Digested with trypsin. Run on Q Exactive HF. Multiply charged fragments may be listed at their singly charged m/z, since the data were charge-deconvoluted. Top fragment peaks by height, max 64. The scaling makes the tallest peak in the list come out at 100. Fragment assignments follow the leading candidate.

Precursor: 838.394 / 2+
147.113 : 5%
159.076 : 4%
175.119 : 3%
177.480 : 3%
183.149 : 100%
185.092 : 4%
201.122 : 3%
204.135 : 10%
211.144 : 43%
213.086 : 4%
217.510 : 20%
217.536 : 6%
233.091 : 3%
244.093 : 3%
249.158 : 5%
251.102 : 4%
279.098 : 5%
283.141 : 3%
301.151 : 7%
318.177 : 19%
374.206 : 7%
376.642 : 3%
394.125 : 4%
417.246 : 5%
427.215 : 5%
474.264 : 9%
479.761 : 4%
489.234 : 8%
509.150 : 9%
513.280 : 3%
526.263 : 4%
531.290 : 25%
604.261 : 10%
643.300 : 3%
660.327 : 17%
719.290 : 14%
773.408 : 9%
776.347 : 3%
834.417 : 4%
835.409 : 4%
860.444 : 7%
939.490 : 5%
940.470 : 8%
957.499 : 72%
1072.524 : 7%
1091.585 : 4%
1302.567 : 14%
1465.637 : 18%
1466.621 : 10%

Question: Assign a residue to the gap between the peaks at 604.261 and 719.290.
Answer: It works out to 115.029, which fits aspartate (D) (residue mass 115.027).

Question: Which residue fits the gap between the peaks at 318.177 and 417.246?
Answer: gap=99.069; residue=valine (V); residue mass=99.068

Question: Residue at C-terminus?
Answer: Lysine, symbol K.

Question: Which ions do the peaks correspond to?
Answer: 183.149 (a2+), 957.499 (y10+), 211.144 (b2+), 531.290 (y6+), 318.177 (y3+), 1465.637 (y14+), 660.327 (y7+), 1302.567 (y13+), 719.290 (b6+), 604.261 (b5+), 204.135 (y2+), 509.150 (int. YDDD), 773.408 (y8+), 474.264 (y5+), 940.470 (y10-NH3+), 489.234 (b4+), 301.151 (y3-NH3+), 860.444 (y9+), 1072.524 (y11+), 374.206 (b3+), 939.490 (y10-H2O+), 417.246 (y4+), 427.215 (int. PSLE), 147.113 (y1+), 279.098 (int. YD), 251.102 (int. YD-CO), 185.092 (int. PS), 213.086 (int. DP), 394.125 (int. YDD), 643.300 (y7-NH3+), 201.122 (int. SL), 244.093 (int. EGG)

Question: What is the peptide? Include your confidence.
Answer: PIYDDDPSLEGGVNGK (99%)

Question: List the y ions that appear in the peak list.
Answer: y1, y2, y3, y4, y5, y6, y7, y8, y9, y10, y11, y13 and y14.

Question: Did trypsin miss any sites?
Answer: No.